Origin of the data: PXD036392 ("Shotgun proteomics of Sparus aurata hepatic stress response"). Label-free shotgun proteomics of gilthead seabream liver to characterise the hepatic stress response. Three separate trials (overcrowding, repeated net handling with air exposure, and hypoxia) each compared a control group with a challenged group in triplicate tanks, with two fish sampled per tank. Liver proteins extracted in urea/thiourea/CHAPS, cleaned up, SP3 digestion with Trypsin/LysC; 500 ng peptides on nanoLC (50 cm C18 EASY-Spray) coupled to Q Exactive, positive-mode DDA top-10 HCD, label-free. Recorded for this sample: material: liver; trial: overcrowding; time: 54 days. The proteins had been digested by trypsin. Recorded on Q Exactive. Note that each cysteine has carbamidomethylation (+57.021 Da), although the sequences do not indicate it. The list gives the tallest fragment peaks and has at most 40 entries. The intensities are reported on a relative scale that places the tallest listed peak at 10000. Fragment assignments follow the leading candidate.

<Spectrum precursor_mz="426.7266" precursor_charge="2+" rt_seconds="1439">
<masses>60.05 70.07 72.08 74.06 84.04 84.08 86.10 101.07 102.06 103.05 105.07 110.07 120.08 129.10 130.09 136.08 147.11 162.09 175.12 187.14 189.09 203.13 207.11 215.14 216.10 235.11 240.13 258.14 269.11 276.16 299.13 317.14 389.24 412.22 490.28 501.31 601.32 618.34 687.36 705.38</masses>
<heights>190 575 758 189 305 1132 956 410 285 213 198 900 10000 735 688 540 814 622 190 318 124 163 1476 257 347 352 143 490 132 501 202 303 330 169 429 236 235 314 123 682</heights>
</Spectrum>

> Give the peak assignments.
147.11 → y1
276.16 → y2
389.24 → y3
490.28 → y4
618.34 → y5
705.38 → y6
235.11 → b2
129.10 → y1-18
130.09 → y1-17
258.14 → y2-18
601.32 → y5-17
687.36 → y6-18
207.11 → a2
187.14 → internal TL-28
215.14 → internal TL
216.10 → internal SQ
299.13 → internal SQT-18
317.14 → internal SQT
60.05 → immonium S
74.06 → immonium T
84.04 → immonium E-18
84.08 → immonium K-17
86.10 → immonium L/I
101.07 → immonium Q
102.06 → immonium E
120.08 → immonium F

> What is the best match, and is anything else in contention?
FSQTLEK
Chance of being right: 99%

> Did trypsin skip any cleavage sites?
Zero missed sites.

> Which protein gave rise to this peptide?
isocitrate dehydrogenase (NADP(+)) (IDH2, A0A671WT70), residues 485 to 491.